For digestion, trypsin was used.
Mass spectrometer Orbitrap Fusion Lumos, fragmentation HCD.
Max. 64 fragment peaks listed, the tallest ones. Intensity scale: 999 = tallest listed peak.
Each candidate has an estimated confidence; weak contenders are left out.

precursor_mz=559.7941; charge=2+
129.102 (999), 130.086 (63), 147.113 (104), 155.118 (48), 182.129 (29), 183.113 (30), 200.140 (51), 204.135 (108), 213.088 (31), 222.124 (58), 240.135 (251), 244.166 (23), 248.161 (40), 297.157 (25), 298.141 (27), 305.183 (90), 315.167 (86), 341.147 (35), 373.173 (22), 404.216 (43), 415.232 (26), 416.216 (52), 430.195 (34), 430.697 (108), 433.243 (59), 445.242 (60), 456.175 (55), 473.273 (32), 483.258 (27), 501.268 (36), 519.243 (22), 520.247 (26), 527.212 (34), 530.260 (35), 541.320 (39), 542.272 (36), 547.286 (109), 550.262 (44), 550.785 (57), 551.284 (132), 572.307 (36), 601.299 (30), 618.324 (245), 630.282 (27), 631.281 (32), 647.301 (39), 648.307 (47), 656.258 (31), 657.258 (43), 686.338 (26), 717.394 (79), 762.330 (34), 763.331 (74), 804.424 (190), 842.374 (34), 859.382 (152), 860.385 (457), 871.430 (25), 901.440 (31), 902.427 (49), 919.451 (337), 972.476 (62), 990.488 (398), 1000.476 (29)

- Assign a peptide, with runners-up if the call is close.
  {"KADSVANQGTK": "high"}

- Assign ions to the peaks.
  147.113 [y1]; 248.161 [y2]; 305.183 [y3]; 433.243 [y4]; 547.286 [y5]; 618.324 [y6]; 717.394 [y7]; 804.424 [y8]; 919.451 [y9]; 990.488 [y10]; 200.140 [b2]; 315.167 [b3]; 501.268 [b5]; 572.307 [b6]; 871.430 [b9]; 972.476 [b10]; 129.102 [y1-H2O]; 130.086 [y1-NH3]; 415.232 [y4-H2O]; 416.216 [y4-NH3]; 530.260 [y5-NH3]; 601.299 [y6-NH3]; 901.440 [y9-H2O]; 902.427 [y9-NH3]; 182.129 [b2-H2O]; 183.113 [b2-NH3]; 297.157 [b3-H2O]; 298.141 [b3-NH3]; 483.258 [b5-H2O]; 473.273 [a5]; 550.785 [parent-H2O(2+)]; 551.284 [parent-NH3(2+)]; 373.173 [internal-ADSV]
Probably mixed in: EKPDQDAEGK [z=2] - 204.135 [y2]; 404.216 [y4]; 519.243 [y5]; 647.301 [y6]; 762.330 [y7]; 859.382 [y8]